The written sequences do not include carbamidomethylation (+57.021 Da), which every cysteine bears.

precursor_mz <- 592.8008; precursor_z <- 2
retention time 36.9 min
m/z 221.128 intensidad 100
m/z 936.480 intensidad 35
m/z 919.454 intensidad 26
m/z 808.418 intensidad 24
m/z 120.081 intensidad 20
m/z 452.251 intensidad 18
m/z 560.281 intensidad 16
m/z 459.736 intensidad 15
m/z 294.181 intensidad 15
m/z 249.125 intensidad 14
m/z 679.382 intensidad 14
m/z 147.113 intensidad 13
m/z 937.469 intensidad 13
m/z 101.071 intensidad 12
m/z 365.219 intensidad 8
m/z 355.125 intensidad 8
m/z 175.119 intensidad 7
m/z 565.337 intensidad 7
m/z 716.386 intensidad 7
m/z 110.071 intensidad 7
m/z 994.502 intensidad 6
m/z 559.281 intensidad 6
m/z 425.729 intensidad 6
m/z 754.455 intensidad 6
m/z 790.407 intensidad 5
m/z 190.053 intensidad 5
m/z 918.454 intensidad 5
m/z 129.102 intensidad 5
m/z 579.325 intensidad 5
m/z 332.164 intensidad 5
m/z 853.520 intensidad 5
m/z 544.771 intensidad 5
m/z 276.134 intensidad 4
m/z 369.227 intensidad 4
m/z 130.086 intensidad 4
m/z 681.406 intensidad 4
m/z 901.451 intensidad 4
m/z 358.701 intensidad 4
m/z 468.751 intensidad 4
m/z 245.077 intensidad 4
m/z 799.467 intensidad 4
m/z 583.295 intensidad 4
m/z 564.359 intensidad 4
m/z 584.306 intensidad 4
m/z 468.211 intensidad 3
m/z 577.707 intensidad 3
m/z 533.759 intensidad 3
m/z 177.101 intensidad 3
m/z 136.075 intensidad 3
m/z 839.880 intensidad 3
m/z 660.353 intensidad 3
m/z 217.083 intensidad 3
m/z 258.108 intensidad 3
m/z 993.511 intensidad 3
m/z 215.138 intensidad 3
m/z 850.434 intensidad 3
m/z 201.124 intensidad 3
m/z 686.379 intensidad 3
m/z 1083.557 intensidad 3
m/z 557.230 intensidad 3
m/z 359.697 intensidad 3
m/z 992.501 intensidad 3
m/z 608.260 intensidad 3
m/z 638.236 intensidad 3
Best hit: TFQENLSAFK
Conf.: 99%
Elemental formula: C54H81N13O17; Calculated mass: 1183.5873 Da; Matched intensity: 65%; Backbone bonds with an ion: 9 of 9; Neutral mass: 1183.587 Da; Residues the ladder does not order: none
Ions assigned: immonium Q = 101.071 | immonium F = 120.081 | y1-H2O = 129.102 | y1-NH3 = 130.086 | y1 = 147.113 | int(LS) = 201.124 | a2 = 221.128 | b2 = 249.125 | int(QE) = 258.108 | int(FQ) = 276.134 | y2 = 294.181 | y3 = 365.219 | y4 = 452.251 | y8-H2O++ = 459.736 | y8++ = 468.751 | y9-NH3++ = 533.759 | y5 = 565.337 | y6 = 679.382 | y7-H2O = 790.407 | y7 = 808.418 | y8-H2O = 918.454 | y8-NH3 = 919.454 | y8 = 936.480 | y9 = 1083.557

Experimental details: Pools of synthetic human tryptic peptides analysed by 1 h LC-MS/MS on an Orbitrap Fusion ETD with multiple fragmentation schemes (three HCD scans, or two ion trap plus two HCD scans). Ion dissociation was performed by HCD. These are synthetic peptides, not a digest.